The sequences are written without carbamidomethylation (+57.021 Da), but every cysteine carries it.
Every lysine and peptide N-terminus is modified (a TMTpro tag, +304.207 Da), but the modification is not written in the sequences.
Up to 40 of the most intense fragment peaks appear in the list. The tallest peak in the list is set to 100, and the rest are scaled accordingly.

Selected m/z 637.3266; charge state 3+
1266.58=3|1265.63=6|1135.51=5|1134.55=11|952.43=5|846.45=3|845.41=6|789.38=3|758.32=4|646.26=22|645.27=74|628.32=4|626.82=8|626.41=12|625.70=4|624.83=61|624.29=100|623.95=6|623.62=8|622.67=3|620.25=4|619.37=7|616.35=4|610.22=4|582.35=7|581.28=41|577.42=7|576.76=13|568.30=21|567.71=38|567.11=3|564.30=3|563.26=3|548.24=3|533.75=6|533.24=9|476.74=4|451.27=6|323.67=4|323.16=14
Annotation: [(451.27, "y3 +EM(ox)R"), (548.24, "y4 +P"), (645.27, "y5 +P"), (323.16, "y5(2+)"), (758.32, "y6 +L"), (845.41, "y7 +S"), (626.41, "b3 +FSS"), (789.38, "b4 +Y"), (952.43, "b5 +Y"), (533.24, "b6(2+) +L"), (576.76, "b7(2+) +S"), (1265.63, "b8 +L"), (628.32, "y5-17"), (1134.55, "b7-18"), (567.71, "b7-18(2+)"), (624.29, "b8-18(2+)"), (646.26, "y5 13C"), (846.45, "y7 13C"), (1135.51, "b7-18 13C")]
Shortlist: {"FSSYYLSLPPEM(ox)R": "secure, 99%"}
Molecular formula: C82[13C]7H133N17[15N]2O25S | Monoisotopic mass: 1908.9616 Da | Mass error: -1.9 ppm | Bond coverage: 8 of 12 | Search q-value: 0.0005 | Protein's organism: Homo sapiens | Measured neutral mass: 1908.958 Da | Order taken from the database: F1-S3, E11-R13

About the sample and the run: This sample is of Homo sapiens origin. Ramos cells treated with competitors (50 µM, 3 h) then alkyne probes (10 µM, 1 h); lysate click-conjugated to biotin-azide, streptavidin-enriched, on-bead trypsin digest, TMT labelled, fractionated; C18 nanoLC, Orbitrap MS3-based TMT quantification. Recorded for this sample: strain: Ramos; material: cells; extract: streptavidin enrichment of probe-labelled proteins (protein-directed ABPP); method: TMT multiplex, MS3, Orbitrap; multiplexed conditions: DMSO or competitors FWG-1A, FWG-1B, FWG-2A, FWG-2B (50 µM, 3 h) followed by alkyne probes FWG-3A, FWG-3B, FWG-4A, FWG-4B (10 µM, 1 h); fraction: 10. Enzyme used for proteolysis: trypsin. The data were collected using CID fragmentation. Fragment m/z values are accurate only to about 0.5.